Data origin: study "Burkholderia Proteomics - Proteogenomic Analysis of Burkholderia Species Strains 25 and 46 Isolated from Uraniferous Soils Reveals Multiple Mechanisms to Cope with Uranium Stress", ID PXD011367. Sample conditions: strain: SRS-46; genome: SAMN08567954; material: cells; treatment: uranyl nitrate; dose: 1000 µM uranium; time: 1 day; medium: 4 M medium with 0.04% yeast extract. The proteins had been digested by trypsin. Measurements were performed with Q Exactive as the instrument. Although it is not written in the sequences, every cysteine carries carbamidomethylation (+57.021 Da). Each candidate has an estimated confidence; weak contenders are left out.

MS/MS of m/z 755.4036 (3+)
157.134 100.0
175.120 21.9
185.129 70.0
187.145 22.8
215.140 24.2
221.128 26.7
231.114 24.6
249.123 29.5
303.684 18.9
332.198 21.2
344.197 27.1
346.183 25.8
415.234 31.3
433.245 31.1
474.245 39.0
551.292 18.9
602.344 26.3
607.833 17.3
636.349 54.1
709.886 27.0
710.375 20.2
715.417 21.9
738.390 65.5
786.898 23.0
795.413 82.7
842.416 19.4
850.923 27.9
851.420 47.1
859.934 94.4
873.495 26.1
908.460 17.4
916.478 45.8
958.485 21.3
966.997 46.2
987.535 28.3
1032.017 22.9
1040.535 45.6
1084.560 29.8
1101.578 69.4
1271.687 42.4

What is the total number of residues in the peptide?
It has 21 residues.

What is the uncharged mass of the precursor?
In daltons, 2263.189, from (m/z − 1.00728) × 3.

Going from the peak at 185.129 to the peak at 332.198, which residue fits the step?
Observed 147.069, residue mass 147.068, matched to phenylalanine (F).

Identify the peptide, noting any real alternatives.
* AIFTLENGFGINNGTLKQNGR: very high, 99%

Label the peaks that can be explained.
175.120 y(1)
346.183 y(3)
474.245 y(4)
602.344 y(5)
715.417 y(6)
873.495 y(8)
987.535 y(9)
1101.578 y(10)
551.292 y(10)(2+)
607.833 y(11)(2+)
1271.687 y(12)
636.349 y(12)(2+)
709.886 y(13)(2+)
738.390 y(14)(2+)
795.413 y(15)(2+)
859.934 y(16)(2+)
916.478 y(17)(2+)
966.997 y(18)(2+)
1040.535 y(19)(2+)
185.129 b(2)
332.198 b(3)
433.245 b(4)
1084.560 y(10)-NH3
786.898 y(15)-NH3(2+)
850.923 y(16)-H2O(2+)
851.420 y(16)-NH3(2+)
958.485 y(18)-NH3(2+)
1032.017 y(19)-NH3(2+)
415.234 b(4)-H2O
157.134 a(2)
187.145 int TL-CO
215.140 int TL
221.128 int FT-CO
231.114 int FT-H2O
249.123 int FT

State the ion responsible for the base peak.
Identity of m/z 157.134: a(2) - the first 2 residues (AI), charge 1+, minus CO.

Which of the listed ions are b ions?
b2, b3 and b4.

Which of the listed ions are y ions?
y1, y3, y4, y5, y6, y8, y9, y10, y11, y12, y13, y14, y15, y16, y17, y18 and y19.